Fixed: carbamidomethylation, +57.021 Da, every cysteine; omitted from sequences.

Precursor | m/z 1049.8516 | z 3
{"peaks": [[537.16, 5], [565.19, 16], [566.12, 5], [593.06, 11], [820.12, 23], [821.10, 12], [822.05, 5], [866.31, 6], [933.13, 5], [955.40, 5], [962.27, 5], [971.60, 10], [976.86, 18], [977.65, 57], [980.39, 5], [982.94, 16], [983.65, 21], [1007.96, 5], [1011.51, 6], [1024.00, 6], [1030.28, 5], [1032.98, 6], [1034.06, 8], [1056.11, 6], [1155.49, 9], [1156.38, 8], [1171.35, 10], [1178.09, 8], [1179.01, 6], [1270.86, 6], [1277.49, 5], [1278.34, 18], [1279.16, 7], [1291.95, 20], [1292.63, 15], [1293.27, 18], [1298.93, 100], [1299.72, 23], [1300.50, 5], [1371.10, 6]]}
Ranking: {"TVPPAVPGIM[Oxidation]FLSGGQSEEEATLNLNAM[Oxidation]NK": "60%"}
Observed mass: 3146.533 Da
Annotated peaks: 537.16 a6; 565.19 b6; 566.12 b6 iso1; 593.06 y5; 820.12 y7; 821.10 y7 iso1; 933.13 y8; 1011.51 y19(2+); 1034.06 y9; 1155.49 b23-H2O(2+); 1278.34 b25(2+); 1291.95 y24(2+)

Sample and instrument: Proteins were proteolysed with trypsin. Precursors were fragmented using CID. The fragment scans are low resolution (about ±0.5 m/z).